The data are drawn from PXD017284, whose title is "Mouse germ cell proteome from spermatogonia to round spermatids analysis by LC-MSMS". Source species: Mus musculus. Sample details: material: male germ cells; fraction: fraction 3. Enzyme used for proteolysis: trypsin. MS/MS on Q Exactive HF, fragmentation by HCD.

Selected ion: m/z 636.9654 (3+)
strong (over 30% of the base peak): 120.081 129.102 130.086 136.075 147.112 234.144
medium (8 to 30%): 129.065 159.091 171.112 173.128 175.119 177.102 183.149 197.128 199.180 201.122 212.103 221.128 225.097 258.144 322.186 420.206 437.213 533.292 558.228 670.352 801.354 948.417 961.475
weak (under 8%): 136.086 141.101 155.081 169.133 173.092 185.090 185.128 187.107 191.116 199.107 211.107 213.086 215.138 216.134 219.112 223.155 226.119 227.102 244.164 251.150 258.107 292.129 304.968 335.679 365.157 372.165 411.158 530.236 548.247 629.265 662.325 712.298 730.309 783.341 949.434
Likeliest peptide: AN[Deamidated]SHFATAFYQHLADSK (95%)
Mods: deamidation on N2
Formula: C86H121N23O27
Theoretical neutral mass: 1907.8802 Da
Error: -3.1 ppm
Matched intensity: 74%
Backbone bonds with an ion: 11 of 16
Species: Bos taurus
Peaks accounted for: y1 +K at 147.112, y2 +S at 234.144, y4 +AD at 420.206, y5 +L at 533.292, y6 +H at 670.352, y6^2 at 335.679, y8 +YQ at 961.475, b4 at 411.158, b5 +F at 558.228, b6 +A at 629.265, b7 +T at 730.309, b8 +A at 801.354, b9 +F at 948.417, y1-18 at 129.102, y1-17 at 130.086, y2-18 at 216.134, y5-18^2 at 258.144, b7-18 at 712.298, b8-18 at 783.341, a5 at 530.236, internal-AT-18 at 155.081, internal-AT at 173.092, internal-LA at 185.128, internal-FA-28 at 191.116, internal-FA at 219.112, internal-HL-28 at 223.155, internal-SH at 225.097, internal-HL at 251.150, internal-YQ at 292.129, internal-HLA at 322.186, internal-SHF at 372.165, internal-HLAD at 437.213, immonium F at 120.081, immonium Y at 136.075